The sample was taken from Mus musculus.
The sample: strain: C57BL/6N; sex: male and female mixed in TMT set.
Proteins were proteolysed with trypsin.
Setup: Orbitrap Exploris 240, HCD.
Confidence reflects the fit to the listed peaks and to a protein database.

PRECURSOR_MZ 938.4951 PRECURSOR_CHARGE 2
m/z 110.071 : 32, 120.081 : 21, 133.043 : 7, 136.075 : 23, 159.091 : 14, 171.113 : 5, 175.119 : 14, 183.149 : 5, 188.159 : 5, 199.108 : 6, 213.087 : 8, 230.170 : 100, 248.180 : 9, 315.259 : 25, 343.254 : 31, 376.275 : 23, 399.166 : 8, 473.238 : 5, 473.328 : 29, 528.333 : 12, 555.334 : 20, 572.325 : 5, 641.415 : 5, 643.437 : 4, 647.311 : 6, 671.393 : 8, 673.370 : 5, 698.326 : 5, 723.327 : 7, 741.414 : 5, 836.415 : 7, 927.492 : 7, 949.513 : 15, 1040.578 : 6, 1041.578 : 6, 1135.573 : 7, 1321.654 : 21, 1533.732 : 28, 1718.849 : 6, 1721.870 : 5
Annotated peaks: 230.170 tag ion; 343.254 b_1; 1533.732 y_12; 315.259 a_1; 1321.654 y_10; 555.334 b_3; 159.091 imm. W; 175.119 y_1; 399.166 int(PDW); 1135.573 y_9; 133.043 imm. C(cam); 927.492 b_5; 836.415 y_7; 723.327 y_6; 1041.578 b_6 13C; 1040.578 b_6; 698.326 int(PDWWL); 741.414 b_4
Interpretation: (+229.16)-LPDWWLISVAC(+57.02)MR (confidence 99%)
Modified residues: a TMT 6/10/11-plex tag on the N-terminus and carbamidomethylation on C11
Molecular formula: C84[13C]4H135N20[15N]O20S2
Monoisotopic mass: 1874.9738 Da
Precursor mass error: +1.0 ppm
Explained intensity: 57%
Source protein: Acyl-coenzyme A synthetase ACSM5, mitochondrial (Acsm5, Q8BGA8)
Location: 124-136
Taxon: Mus musculus
Observed mass: 1874.976 Da
Residues the ladder does not order: P2-D3, S8-M12